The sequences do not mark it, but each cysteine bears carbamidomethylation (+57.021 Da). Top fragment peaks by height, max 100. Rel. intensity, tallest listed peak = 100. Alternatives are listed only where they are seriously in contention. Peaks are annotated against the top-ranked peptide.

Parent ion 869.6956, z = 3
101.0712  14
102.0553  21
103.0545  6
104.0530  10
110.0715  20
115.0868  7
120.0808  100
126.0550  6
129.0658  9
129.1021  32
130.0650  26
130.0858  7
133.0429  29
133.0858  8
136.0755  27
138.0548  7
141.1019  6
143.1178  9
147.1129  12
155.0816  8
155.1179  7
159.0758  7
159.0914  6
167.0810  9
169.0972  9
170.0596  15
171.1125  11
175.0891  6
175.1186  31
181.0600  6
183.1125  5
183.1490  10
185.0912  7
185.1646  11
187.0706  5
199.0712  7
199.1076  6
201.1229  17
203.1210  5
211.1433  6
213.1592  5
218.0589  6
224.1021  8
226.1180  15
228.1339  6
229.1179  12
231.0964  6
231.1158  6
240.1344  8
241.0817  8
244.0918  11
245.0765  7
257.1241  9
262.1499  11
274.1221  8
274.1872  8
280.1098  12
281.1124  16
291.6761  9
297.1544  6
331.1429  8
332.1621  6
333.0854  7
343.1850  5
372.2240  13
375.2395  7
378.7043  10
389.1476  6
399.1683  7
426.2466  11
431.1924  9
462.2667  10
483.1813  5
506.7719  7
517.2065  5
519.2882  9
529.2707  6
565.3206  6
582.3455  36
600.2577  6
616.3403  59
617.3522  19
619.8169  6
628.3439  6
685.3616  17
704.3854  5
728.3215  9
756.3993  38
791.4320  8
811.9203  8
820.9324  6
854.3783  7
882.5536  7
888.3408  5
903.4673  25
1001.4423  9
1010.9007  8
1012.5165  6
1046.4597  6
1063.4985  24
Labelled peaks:
175.1186,y1
262.1499,y2
375.2395,y3
462.2667,y4
519.2882,y5
616.3403,y6
854.3783,y8
229.1179,b2
600.2577,b6
728.3215,b7
888.3408,b8
1001.4423,b9
685.3616,y7-H3PO4
343.1850,y7-H3PO4²⁺
756.3993,y8-H3PO4
378.7043,y8-H3PO4²⁺
903.4673,y9-H3PO4
1063.4985,y10-H3PO4
201.1229,a2
244.0918,int(DGA)
257.1241,int(GAQ)
331.1429,int(CGL)
333.0854,int(DCG)
389.1476,int(CLD)
517.2065,int(QCLD)
101.0712,imm(Q)
102.0553,imm(E)
120.0808,imm(F)
133.0429,imm(C(cam))
Peptide call: VEDGAQQCLDCGLCFAS(+79.97)PGSLSR
Certainty: 99%
Next best: none in contention
Elemental formula: C102H164N31O41PS3
Theoretical neutral mass: 2606.0601 Da
Share of listed intensity explained: 44%
Bonds covered: 12 of 22
Protein: Zinc finger protein 687 (ZNF687, Q8N1G0)
Residues: 1130-1152
Measured neutral mass: 2606.065 Da
Order not shown by the fragments: V1-E2, D3-Q6, D10-F15, A16-S17

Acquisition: The sample was taken from Homo sapiens. The sample: health: multiple myeloma; strain: AMO-1; extract: phosphopeptide enrichment (Fe3+-IMAC). Cleavage enzyme: trypsin. The spectra come from Q Exactive Plus, and fragmentation was by HCD.